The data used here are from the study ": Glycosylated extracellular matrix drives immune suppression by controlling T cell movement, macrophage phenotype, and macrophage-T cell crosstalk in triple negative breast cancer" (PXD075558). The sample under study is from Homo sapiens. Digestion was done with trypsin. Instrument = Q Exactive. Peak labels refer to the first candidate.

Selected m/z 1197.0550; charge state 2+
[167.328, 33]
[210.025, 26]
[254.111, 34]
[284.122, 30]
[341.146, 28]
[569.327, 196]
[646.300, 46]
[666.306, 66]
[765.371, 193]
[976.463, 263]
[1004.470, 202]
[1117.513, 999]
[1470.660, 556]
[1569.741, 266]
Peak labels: y15 at 1470.660, y16 at 1569.741, y20(2+) at 976.463, y6 at 646.300, b3-H2O at 254.111, internal GP[Oxidation]P[Oxidation] at 284.122, internal GP[Oxidation]P[Oxidation]G at 341.146
First choice: TGP[Oxidation]P[Oxidation]GP[Oxidation]P[Oxidation]GVVGPQGPTGETGPMGER, 35%
Measured neutral mass: 2392.095 Da